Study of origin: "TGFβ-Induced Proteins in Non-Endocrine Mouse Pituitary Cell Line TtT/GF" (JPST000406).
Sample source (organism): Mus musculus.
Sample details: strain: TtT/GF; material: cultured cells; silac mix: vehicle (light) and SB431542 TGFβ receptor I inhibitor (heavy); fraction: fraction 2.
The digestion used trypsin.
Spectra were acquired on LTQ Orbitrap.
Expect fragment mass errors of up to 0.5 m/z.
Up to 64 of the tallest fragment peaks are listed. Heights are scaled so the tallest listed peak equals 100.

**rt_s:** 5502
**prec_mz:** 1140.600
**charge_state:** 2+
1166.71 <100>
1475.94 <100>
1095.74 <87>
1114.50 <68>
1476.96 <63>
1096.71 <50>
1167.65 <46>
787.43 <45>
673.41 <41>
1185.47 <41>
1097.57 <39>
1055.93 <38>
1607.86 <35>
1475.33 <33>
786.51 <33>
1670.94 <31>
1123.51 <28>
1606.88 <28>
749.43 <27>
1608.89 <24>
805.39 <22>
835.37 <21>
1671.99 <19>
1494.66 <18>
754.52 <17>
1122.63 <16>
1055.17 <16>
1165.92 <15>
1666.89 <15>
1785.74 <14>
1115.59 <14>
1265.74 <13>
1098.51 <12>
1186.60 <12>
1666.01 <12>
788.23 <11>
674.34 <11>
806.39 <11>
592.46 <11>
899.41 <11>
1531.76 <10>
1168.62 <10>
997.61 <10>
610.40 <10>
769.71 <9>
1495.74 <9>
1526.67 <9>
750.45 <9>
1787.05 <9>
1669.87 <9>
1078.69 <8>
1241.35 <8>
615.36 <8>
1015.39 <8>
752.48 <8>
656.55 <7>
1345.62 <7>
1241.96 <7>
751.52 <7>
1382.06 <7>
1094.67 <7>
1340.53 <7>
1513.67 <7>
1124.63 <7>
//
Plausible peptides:
* EVTDTQMPLVAPVILPEMYK(+6)	0.90
Modified residues: a heavy SILAC label on K20
Molecular formula: C97[13C]6H168N22O31S2
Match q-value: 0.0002
Organism: Mus musculus
Observed mass: 2279.185 Da
Order not fixed by the main ion series: E1-Q6, P8-L9, P12-V13, P16-K20
Peak annotations: 673.41 = y5; 786.51 = y6; 899.41 = y7; 1095.74 = y9; 1166.71 = y10; 1265.74 = y11; 1475.94 = y13; 1606.88 = y14; 805.39 = b7; 1015.39 = b9; 1114.50 = b10; 1185.47 = b11; 1494.66 = b14; 1607.86 = b15; 1078.69 = y9-NH3; 787.43 = b7-H2O; 997.61 = b9-H2O; 806.39 = b7 isotope; 1096.71 = y9 isotope; 1115.59 = b10 isotope; 1167.65 = y10 isotope; 1186.60 = b11 isotope; 1476.96 = y13 isotope; 1495.74 = b14 isotope; 1608.89 = b15 isotope